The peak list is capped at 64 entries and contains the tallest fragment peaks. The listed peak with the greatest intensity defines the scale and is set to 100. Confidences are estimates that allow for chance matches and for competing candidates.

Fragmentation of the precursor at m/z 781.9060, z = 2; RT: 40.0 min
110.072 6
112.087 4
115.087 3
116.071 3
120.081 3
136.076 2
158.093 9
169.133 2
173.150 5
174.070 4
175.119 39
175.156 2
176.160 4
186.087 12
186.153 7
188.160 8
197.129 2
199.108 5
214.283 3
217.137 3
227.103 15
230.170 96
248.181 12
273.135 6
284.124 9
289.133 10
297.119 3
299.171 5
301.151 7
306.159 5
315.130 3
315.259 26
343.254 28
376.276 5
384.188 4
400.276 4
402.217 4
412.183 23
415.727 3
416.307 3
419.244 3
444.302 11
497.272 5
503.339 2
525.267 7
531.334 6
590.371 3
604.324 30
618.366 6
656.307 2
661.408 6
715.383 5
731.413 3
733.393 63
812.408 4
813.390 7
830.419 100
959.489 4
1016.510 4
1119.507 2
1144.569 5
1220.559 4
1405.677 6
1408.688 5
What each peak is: y1+ +R at 175.119, y2+ +M at 306.159, y3+ +I at 419.244, y5+ +GQ at 604.324, y7+ +PE at 830.419, y10+ +SSD at 1119.507, y11+ +T at 1220.559, b1+ +(tmt)-L at 343.254, b2+ +T at 444.302, b3+ +S at 531.334, b4+ +S at 618.366, b5+ +D at 733.393, b7+ +PE at 959.489, b8+ +G at 1016.510, b9+ +Q at 1144.569, y1-NH3+ at 158.093, y2-NH3+ at 289.133, y3-NH3+ at 402.217, y7-H2O+ at 812.408, y7-NH3+ at 813.390, b5-H2O+ at 715.383, a1+ at 315.259, a2+ at 416.307, a3+ at 503.339, a4+ at 590.371, int GQ at 186.087, int PE-CO at 199.108, int PE at 227.103, int PEG at 284.124, int EGQ-H2O at 297.119, int GQI at 299.171, int EGQ at 315.130, int PEGQ at 412.183, int PEGQI at 525.267, int PEGQIM at 656.307, R-NH3 immonium at 112.087, cleaved tag at 230.170
Assignment: (tmt)-LTSSDPEGQIMR [firm]
Modified residues: a TMT 6/10/11-plex tag on the N-terminus
Molecular formula: C62[13C]4H112N17[15N]O23S
Calculated mass: 1561.7973 Da
Precursor mass error: +0.1 ppm
Matched intensity: 82%
Bond coverage: 10 of 11
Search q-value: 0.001
Source protein: Glycophorin-binding protein 130 (GBP130, Q8I6U8)
Protein's organism: Plasmodium falciparum
Observed mass: 1561.797 Da

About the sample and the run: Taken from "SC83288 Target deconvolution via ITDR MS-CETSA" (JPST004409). The biological material was derived from Plasmodium falciparum. The sample: run type: fraction series; material: live cells; treatment: SC83288 dose series and vehicle (DMSO); thermal challenge temperature: 37 °C; TMT channels: 10-point SC83288 concentration range and DMSO; fraction: 8. Enzymatic digestion was performed using trypsin. Precursors were fragmented using HCD; instrument: Q Exactive.